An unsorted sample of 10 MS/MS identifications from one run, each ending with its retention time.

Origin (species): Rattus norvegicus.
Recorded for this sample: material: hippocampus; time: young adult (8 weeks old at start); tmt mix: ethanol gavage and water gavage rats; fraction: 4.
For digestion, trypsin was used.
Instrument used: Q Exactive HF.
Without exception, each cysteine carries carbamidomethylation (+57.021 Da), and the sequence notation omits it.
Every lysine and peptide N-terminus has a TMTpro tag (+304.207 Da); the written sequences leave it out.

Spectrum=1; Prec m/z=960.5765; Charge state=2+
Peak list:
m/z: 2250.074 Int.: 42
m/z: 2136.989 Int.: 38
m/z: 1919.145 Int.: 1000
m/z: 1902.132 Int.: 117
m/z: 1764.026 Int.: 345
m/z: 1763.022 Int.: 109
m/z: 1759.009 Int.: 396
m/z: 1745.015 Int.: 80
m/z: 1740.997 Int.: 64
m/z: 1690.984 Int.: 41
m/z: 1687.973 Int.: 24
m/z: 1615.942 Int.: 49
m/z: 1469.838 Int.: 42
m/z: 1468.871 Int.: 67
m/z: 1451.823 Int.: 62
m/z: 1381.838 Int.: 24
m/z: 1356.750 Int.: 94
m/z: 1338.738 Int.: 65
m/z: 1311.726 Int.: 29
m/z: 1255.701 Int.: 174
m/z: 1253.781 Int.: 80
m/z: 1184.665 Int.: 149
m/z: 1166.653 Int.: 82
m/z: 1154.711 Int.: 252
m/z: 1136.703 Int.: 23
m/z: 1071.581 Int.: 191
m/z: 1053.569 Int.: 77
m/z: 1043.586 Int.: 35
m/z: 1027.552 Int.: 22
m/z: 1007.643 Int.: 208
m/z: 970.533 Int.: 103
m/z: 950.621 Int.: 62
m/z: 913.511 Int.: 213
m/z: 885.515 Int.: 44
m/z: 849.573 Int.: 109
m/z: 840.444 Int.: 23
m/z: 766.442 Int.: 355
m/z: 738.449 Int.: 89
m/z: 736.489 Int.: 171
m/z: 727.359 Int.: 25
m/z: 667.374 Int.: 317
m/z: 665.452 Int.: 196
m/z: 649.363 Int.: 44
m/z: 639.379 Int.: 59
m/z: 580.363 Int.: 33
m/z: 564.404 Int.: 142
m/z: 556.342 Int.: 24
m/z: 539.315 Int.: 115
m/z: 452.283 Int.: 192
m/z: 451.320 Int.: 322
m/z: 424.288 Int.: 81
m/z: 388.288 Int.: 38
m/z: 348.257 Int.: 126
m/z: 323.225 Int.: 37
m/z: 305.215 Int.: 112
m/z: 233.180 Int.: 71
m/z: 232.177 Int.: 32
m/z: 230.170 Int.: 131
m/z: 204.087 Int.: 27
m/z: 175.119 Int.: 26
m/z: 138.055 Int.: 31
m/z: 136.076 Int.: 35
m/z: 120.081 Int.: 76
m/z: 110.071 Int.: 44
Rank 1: FSQVFGTLATLK 99%
Labelled peaks:
- b4, 766.442
- y1, 451.320
- b3, 667.374
- y8, 1154.711
- b5, 913.511
- y7, 1007.643
- y3, 665.452
- b1, 452.283
- b7, 1071.581
- b9, 1255.701
- y4, 736.489
- b8, 1184.665
- y2, 564.404
- b2, 539.315
- intact tag, 305.215
- y5, 849.573
- b6, 970.533
- b10, 1356.750
- a4, 738.449
- b8-H2O, 1166.653
- a1, 424.288
- y9, 1253.781
- b7-H2O, 1053.569
- imm(F), 120.081
- y11, 1468.871
- b10-H2O, 1338.738
- b11-H2O, 1451.823
- y6, 950.621
- a3, 639.379
- a5, 885.515
- b3-H2O, 649.363
- b11, 1469.838
- a7, 1043.586
- y10, 1381.838
- y8-H2O, 1136.703
Recorded at 104.1 min

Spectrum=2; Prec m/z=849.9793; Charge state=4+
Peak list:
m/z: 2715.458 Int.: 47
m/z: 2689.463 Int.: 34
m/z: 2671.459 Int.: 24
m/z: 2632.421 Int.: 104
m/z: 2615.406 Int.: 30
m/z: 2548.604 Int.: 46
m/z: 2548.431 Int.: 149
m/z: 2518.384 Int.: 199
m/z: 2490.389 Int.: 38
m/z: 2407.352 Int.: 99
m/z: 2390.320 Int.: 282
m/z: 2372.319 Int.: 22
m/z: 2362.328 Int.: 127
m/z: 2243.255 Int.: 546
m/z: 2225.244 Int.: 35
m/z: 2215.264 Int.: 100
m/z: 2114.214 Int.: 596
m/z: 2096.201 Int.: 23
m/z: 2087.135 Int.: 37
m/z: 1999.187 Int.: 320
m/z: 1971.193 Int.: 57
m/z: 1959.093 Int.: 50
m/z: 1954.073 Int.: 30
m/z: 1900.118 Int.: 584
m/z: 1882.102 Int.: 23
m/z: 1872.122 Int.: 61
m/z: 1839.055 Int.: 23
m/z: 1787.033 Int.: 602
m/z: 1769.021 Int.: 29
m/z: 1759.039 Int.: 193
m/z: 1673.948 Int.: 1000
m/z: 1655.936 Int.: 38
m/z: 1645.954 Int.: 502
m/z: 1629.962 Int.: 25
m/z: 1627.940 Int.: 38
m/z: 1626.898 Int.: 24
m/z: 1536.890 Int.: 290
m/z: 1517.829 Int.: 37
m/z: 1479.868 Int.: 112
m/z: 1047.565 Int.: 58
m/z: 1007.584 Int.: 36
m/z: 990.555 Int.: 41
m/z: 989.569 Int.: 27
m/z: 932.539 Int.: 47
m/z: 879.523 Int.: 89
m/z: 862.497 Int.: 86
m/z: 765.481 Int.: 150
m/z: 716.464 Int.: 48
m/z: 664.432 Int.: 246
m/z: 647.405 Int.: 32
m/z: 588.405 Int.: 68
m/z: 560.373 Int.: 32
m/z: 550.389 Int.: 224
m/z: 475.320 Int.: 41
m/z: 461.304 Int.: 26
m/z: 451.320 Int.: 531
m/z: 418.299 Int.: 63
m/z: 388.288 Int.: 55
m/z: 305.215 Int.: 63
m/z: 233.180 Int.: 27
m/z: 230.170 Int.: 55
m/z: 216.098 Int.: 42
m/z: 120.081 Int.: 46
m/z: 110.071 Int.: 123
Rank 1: LGIQTDDKGHILVDEFQNTNVK 99%
Labelled peaks:
- b10, 1673.948
- b11, 1787.033
- b14, 2114.214
- b12, 1900.118
- b15, 2243.255
- y1, 451.320
- a10, 1645.954
- b13, 1999.187
- b9, 1536.890
- b16, 2390.320
- y3, 664.432
- y2, 550.389
- b17, 2518.384
- a11, 1759.039
- y4, 765.481
- a16, 2362.328
- imm(H), 110.071
- b8, 1479.868
- b18, 2632.421
- a15, 2215.264
- y5, 879.523
- b3, 588.405
- intact tag, 305.215
- b1, 418.299
- a12, 1872.122
- b7, 1047.565
- a13, 1971.193
- b4, 716.464
- b19-H2O, 2715.458
- b6, 932.539
- imm(F), 120.081
- int NT, 216.098
- b2, 475.320
- y6-NH3, 990.555
- b10-H2O, 1655.936
- a17, 2490.389
- y6, 1007.584
- b15-H2O, 2225.244
- y3-NH3, 647.405
- b18-NH3, 2615.406
- b11-H2O, 1769.021
- y6-H2O, 989.569
- b14-H2O, 2096.201
- b12-H2O, 1882.102
- b16-H2O, 2372.319
Recorded at 84.7 min

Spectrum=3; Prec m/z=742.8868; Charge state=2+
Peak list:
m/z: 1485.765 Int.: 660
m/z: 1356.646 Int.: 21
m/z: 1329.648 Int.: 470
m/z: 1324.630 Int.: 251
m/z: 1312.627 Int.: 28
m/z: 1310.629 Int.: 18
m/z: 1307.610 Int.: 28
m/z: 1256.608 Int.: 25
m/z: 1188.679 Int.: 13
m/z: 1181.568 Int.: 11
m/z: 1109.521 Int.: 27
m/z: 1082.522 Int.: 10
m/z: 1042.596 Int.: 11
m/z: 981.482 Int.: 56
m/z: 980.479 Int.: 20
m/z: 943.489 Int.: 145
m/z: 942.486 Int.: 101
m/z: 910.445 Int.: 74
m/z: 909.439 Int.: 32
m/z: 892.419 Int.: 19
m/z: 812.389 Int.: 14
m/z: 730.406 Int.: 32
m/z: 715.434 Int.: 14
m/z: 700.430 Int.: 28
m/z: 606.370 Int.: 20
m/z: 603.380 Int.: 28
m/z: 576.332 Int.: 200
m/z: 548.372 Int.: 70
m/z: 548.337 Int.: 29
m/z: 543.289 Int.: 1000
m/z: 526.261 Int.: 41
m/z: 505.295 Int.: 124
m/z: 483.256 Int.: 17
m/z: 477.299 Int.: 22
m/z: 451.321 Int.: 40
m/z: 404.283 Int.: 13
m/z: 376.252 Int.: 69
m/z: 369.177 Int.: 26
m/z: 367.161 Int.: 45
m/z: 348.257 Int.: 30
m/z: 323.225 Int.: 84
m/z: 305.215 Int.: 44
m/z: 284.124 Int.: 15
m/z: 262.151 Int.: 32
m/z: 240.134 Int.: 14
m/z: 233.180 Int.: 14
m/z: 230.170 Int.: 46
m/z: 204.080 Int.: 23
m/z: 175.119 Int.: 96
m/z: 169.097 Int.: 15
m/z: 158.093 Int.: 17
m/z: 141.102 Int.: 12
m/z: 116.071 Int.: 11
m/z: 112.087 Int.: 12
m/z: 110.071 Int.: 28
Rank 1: AEAPGPDPAAER 99%
Labelled peaks:
- y5, 543.289
- b3, 576.332
- b2, 505.295
- b7, 942.486
- y1, 175.119
- b1, 376.252
- int PGPD, 367.161
- intact tag, 305.215
- y5-NH3, 526.261
- y9, 909.439
- b5, 730.406
- a1, 348.257
- a3, 548.337
- y11, 1109.521
- int PAAE, 369.177
- a2, 477.299
- y10, 980.479
- y9-NH3, 892.419
- y1-NH3, 158.093
- int AP, 169.097
- int DPA, 284.124
- int PAA, 240.134
- y8, 812.389
- imm(R-NH3), 112.087
- int AP-CO, 141.102
Recorded at 37.8 min

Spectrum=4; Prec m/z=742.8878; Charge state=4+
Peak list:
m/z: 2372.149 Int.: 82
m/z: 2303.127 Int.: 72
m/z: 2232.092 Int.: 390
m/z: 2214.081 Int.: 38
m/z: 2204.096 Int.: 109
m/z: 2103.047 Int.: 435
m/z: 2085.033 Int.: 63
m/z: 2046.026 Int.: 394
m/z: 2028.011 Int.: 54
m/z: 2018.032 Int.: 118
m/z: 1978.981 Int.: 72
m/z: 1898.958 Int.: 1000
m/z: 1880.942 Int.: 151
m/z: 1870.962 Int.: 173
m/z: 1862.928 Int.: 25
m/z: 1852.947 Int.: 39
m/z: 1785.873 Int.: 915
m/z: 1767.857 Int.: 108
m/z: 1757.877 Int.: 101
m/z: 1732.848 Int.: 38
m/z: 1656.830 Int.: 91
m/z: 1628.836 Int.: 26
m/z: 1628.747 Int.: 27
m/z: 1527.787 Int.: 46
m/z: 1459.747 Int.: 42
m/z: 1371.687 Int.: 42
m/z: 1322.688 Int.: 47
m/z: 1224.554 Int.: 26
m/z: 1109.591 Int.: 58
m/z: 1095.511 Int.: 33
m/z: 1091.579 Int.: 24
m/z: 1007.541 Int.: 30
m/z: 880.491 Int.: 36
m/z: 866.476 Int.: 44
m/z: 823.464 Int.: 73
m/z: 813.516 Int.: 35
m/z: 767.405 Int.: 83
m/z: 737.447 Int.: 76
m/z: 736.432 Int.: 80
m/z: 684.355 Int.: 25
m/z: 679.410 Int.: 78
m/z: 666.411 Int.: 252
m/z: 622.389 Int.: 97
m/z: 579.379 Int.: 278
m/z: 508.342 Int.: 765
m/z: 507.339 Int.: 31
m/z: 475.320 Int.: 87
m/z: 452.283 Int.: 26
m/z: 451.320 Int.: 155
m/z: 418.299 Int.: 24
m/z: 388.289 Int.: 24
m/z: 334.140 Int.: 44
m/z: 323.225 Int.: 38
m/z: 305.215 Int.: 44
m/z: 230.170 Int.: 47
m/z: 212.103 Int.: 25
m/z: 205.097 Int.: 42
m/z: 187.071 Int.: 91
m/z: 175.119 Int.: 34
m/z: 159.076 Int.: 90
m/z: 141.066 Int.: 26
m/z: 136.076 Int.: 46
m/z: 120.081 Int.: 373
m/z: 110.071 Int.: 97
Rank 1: GLFGGSGQTFDREELFGEASAGK 99%
Labelled peaks:
- b15, 1898.958
- b14, 1785.873
- y2, 508.342
- b17, 2103.047
- b16, 2046.026
- b18, 2232.092
- imm(F), 120.081
- y3, 579.379
- y4, 666.411
- a15, 1870.962
- y1, 451.320
- b15-H2O, 1880.942
- a16, 2018.032
- a18, 2204.096
- b14-H2O, 1767.857
- a14, 1757.877
- b3, 622.389
- b13, 1656.830
- int GE, 187.071
- int AS, 159.076
- b2, 475.320
- b20-H2O, 2372.149
- b5, 736.432
- b4, 679.410
- y5, 737.447
- b6, 823.464
- b19, 2303.127
- b17-H2O, 2085.033
- b9, 1109.591
- b16-H2O, 2028.011
- b12, 1527.787
- intact tag, 305.215
- int FGE, 334.140
- int FG, 205.097
- b11, 1371.687
- b18-H2O, 2214.081
- b7, 880.491
- int AS-H2O, 141.066
- a13, 1628.836
- b9-H2O, 1091.579
Recorded at 88.8 min

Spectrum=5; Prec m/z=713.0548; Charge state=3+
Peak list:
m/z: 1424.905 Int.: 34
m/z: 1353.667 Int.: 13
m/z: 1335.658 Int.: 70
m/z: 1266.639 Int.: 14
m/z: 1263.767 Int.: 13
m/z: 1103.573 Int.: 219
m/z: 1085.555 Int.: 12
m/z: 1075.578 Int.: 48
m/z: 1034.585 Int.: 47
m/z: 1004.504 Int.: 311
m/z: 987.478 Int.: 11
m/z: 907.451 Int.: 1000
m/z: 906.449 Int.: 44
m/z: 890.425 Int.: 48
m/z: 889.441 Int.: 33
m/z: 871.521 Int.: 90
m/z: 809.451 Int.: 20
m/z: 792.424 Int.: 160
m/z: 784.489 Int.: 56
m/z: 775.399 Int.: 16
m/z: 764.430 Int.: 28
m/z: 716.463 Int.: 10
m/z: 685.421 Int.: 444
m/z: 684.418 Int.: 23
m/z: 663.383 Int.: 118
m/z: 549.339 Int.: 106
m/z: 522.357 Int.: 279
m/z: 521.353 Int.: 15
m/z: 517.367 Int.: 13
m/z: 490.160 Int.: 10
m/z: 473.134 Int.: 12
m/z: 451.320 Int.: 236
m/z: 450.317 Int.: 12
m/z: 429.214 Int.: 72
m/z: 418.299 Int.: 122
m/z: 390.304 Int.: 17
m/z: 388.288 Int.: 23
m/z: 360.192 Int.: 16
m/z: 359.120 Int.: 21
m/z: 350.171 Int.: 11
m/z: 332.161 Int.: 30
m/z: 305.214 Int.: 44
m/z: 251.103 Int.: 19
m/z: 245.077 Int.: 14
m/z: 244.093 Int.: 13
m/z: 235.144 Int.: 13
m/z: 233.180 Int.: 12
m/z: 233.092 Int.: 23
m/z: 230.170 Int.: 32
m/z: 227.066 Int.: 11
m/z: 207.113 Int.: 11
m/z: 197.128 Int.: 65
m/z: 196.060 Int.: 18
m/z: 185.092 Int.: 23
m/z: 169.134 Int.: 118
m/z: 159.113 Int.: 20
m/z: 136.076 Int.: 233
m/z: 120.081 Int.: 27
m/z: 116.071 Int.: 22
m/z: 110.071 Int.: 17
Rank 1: LMNEDPVYSVYAK 99%
Labelled peaks:
- b5, 907.451
- y3, 685.421
- b6, 1004.504
- y2, 522.357
- y1, 451.320
- imm(Y), 136.076
- b7, 1103.573
- b4, 792.424
- b1, 418.299
- int PV-CO, 169.134
- b3, 663.383
- b2, 549.339
- y5, 871.521
- b9-H2O, 1335.658
- int PV, 197.128
- y4, 784.489
- a7, 1075.578
- b5-NH3, 890.425
- y6, 1034.585
- intact tag, 305.214
- b5-H2O, 889.441
- int VYS-H2O, 332.161
- a4, 764.430
- int YS-H2O, 233.092
- int NED, 359.120
- int YS, 251.103
- a1, 390.304
- int PVY, 360.192
- b4-NH3, 775.399
- b8, 1266.639
- int ED, 245.077
- int NE, 244.093
- b9, 1353.667
- b7-H2O, 1085.555
- int VYS, 350.171
- b6-NH3, 987.478
- int ED-H2O, 227.066
- int MNED, 490.160
Recorded at 88.9 min

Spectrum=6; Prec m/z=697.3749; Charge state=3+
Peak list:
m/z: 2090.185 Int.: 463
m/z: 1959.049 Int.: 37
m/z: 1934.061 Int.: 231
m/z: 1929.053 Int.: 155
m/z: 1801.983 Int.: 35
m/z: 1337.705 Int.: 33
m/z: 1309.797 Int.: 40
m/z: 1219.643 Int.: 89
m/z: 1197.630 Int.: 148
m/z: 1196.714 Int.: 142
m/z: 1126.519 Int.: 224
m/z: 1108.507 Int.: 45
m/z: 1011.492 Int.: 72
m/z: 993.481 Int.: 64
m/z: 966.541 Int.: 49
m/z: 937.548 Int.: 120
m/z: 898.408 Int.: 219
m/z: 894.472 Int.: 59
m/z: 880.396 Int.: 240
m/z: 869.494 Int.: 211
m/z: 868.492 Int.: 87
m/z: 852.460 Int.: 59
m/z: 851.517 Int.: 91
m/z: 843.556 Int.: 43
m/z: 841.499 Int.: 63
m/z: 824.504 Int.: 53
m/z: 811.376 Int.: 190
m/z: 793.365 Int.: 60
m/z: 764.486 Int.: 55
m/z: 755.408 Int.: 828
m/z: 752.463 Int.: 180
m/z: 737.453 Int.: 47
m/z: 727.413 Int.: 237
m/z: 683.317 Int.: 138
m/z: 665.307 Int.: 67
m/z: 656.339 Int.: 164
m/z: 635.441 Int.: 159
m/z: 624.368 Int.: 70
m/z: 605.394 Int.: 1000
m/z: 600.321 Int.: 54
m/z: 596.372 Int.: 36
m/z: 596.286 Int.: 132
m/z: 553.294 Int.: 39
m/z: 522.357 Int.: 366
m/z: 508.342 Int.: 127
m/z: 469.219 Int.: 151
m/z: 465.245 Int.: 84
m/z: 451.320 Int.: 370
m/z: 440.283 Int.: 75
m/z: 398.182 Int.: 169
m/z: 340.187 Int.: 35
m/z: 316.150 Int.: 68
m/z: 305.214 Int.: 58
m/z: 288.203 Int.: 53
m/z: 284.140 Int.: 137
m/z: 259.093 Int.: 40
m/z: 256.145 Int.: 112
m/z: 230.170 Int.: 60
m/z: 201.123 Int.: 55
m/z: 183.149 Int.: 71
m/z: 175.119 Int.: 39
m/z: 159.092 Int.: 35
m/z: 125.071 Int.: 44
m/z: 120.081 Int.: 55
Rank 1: CMSQSLDLSELAK 99%
Labelled peaks:
- y1, 451.320
- y2, 522.357
- b5-H2O, 880.396
- b7, 1126.519
- b5, 898.408
- b4, 811.376
- y3, 635.441
- b3, 683.317
- b2, 596.286
- y5, 851.517
- b1, 465.245
- b6, 1011.492
- int SLD, 316.150
- b3-H2O, 665.307
- b6-H2O, 993.481
- b4-H2O, 793.365
- intact tag, 305.214
- y4, 764.486
- b7-H2O, 1108.507
Probable co-eluting peptide: MYGVLPWNAFPGK/3 at m/z 696.72, with y2 508.342, y3 605.394, b3 656.339, y4 752.463, b4 755.408, b5 868.492, y6 937.548
Recorded at 89.5 min

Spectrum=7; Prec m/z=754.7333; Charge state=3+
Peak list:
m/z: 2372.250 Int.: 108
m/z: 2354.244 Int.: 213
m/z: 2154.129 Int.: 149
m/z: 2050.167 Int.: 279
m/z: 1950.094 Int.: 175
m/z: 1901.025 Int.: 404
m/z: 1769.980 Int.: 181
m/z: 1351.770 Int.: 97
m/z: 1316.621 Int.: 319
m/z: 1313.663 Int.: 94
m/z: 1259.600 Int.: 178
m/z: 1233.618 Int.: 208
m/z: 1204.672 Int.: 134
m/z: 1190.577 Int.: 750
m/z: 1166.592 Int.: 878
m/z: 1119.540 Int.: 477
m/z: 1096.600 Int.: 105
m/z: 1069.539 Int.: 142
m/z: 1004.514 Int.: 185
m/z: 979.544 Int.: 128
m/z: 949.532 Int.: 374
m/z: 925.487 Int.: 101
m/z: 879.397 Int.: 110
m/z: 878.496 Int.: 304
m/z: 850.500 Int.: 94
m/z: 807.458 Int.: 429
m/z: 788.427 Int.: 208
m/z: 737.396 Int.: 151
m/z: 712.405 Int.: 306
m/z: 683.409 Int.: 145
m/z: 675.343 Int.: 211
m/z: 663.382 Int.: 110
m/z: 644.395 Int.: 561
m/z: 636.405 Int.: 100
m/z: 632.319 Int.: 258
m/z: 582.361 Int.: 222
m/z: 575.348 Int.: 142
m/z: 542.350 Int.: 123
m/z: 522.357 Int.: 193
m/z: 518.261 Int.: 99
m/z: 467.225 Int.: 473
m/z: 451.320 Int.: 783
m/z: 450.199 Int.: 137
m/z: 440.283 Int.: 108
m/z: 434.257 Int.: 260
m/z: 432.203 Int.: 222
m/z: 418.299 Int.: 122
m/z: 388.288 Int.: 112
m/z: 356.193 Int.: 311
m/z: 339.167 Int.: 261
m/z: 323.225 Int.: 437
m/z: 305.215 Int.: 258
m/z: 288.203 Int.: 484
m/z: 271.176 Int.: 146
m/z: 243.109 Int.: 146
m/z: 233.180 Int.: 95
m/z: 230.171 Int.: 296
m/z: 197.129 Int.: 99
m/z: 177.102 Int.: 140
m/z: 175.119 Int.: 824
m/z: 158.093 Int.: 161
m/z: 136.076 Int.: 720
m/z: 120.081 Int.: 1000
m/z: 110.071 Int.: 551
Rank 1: EPLYAAFPGSHLTNGDLR 99%
Labelled peaks:
- imm(F), 120.081
- y11, 1166.592
- y1, 175.119
- imm(Y), 136.076
- b3, 644.395
- imm(H), 110.071
- y2, 288.203
- b4, 807.458
- b6, 949.532
- b5, 878.496
- b1, 434.257
- intact tag, 305.215
- y6, 675.343
- y7, 788.427
- y1-NH3, 158.093
- y2-NH3, 271.176
- y10, 1069.539
- b7, 1096.600
- y8, 925.487
- a5, 850.500
- y12, 1313.663
Recorded at 80.9 min

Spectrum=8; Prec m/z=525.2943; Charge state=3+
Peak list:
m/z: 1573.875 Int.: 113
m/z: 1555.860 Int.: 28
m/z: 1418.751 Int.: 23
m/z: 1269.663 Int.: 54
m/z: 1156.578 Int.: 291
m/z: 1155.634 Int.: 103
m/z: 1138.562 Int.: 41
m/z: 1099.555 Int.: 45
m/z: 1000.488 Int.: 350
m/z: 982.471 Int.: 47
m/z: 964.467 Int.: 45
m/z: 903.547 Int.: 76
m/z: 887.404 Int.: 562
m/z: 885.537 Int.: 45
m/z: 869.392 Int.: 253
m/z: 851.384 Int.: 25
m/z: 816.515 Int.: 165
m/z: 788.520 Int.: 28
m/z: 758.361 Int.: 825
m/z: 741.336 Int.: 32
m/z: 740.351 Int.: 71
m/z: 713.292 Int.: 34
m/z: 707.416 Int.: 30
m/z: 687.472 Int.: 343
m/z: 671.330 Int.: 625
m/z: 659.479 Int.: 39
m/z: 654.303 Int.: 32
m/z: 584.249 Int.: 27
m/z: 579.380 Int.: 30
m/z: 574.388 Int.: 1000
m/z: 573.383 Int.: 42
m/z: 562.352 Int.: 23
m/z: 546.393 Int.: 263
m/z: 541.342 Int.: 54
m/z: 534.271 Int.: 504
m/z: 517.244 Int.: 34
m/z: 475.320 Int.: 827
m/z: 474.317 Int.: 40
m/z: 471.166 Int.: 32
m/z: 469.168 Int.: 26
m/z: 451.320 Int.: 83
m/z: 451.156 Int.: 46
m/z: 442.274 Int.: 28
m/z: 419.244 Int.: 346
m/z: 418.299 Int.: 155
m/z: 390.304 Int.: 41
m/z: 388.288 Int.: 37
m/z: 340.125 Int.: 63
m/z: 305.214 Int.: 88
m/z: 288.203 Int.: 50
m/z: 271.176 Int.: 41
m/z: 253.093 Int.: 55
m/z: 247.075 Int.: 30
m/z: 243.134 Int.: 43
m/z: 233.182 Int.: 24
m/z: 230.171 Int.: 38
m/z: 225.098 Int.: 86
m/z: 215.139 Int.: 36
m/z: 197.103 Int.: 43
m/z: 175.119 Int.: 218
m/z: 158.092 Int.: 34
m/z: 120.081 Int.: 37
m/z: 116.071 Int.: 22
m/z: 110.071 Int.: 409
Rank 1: LGVLESHDMLR 99%
Labelled peaks:
- b3, 574.388
- b2, 475.320
- y6, 758.361
- y5, 671.330
- y7, 887.404
- y4, 534.271
- imm(H), 110.071
- y8, 1000.488
- y3, 419.244
- b4, 687.472
- y10, 1156.578
- a3, 546.393
- y7-H2O, 869.392
- y1, 175.119
- b5, 816.515
- b1, 418.299
- p, 1573.875
- b8, 1155.634
- intact tag, 305.214
- int SH, 225.098
- b6, 903.547
- y6-H2O, 740.351
- int SHD, 340.125
- int HD, 253.093
- y2, 288.203
- y8-H2O, 982.471
- y9, 1099.555
- b6-H2O, 885.537
- int SH-CO, 197.103
- int LE, 243.134
- a1, 390.304
- y10-H2O, 1138.562
- y2-NH3, 271.176
- a4, 659.479
- int LE-CO, 215.139
- y1-NH3, 158.092
- y4-NH3, 517.244
- y5-NH3, 654.303
- y6-NH3, 741.336
- int SHDM, 471.166
- int DM, 247.075
- a5, 788.520
- int ESHD, 469.168
Recorded at 73.1 min

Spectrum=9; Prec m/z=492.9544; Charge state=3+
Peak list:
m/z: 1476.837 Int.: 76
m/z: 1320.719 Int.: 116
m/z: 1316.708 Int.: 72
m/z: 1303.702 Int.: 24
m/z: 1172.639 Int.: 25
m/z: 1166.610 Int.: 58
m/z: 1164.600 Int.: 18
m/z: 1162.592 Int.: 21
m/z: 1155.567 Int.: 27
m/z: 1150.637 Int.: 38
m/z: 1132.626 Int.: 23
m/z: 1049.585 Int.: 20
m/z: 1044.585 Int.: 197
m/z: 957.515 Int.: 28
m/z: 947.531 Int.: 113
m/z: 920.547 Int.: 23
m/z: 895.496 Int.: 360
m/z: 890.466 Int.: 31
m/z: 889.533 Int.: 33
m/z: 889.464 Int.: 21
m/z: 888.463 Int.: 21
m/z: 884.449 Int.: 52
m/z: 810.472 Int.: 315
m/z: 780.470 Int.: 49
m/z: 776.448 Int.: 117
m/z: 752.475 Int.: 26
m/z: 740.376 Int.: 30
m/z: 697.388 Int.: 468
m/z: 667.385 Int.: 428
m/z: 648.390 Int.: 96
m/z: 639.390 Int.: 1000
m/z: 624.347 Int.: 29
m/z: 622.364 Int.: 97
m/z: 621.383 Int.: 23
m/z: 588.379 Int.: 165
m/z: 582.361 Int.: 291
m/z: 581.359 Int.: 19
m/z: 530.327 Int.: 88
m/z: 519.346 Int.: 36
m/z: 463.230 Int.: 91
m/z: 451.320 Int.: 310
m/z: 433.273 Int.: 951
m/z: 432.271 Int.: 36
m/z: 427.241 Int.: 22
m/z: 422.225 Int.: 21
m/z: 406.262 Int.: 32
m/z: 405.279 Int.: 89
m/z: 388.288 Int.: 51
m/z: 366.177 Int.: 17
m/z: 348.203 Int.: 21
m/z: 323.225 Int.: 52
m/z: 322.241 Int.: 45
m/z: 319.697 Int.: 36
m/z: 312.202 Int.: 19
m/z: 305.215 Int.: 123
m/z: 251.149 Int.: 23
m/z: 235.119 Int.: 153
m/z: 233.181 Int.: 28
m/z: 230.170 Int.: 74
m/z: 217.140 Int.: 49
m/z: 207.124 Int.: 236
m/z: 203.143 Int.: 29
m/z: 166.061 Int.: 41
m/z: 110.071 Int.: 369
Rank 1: QPHLDMK 99%
Labelled peaks:
- a3, 639.390
- b1, 433.273
- y3, 697.388
- b3, 667.385
- imm(H), 110.071
- b5, 895.496
- y4, 810.472
- y1, 451.320
- y2, 582.361
- int PH-CO, 207.124
- y6, 1044.585
- int PH, 235.119
- intact tag, 305.215
- y5, 947.531
- int PHLD, 463.230
- a1, 405.279
- b2, 530.327
- b4, 780.470
- a4, 752.475
- int HL, 251.149
- int PHL, 348.203
- int HLD, 366.177
Recorded at 46.9 min

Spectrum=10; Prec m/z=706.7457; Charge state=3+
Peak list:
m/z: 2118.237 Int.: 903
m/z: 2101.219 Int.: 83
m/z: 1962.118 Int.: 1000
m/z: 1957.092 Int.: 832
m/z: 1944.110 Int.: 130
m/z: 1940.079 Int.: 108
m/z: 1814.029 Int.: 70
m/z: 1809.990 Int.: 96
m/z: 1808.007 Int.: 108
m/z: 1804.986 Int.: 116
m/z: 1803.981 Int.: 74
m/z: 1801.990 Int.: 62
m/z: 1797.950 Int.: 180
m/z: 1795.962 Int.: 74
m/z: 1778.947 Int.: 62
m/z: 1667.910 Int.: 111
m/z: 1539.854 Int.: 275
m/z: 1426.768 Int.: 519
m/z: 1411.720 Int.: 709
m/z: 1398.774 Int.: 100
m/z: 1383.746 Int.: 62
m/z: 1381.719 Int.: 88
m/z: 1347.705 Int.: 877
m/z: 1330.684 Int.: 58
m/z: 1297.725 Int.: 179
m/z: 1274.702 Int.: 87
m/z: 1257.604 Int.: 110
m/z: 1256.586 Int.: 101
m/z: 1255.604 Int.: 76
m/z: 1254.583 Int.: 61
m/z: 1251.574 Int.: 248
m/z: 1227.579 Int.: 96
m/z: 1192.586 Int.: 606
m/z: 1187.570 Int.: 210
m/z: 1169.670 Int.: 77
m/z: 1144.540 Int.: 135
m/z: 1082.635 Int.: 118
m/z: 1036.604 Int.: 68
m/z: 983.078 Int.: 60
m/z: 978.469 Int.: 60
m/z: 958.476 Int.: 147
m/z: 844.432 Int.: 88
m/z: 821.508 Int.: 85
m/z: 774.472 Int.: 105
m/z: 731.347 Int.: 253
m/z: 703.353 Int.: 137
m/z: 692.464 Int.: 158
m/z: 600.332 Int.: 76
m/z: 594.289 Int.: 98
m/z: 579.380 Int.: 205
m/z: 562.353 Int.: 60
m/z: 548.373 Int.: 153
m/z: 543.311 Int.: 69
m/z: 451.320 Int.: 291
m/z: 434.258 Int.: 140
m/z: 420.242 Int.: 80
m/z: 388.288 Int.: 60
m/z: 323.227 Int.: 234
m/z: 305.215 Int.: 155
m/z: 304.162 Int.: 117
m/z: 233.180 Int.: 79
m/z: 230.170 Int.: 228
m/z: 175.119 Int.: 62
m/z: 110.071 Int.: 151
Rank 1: KSEESQEIQK 99%
Labelled peaks:
- p, 2118.237
- b7, 1426.768
- y1, 451.320
- b8, 1539.854
- y2, 579.380
- b6, 1297.725
- y3, 692.464
- intact tag, 305.215
- b4, 1082.635
- b9, 1667.910
- a7, 1398.774
- y9, 1381.719
- y4, 821.508
- b5, 1169.670
- y6, 1036.604
- y2-NH3, 562.353
Recorded at 41.1 min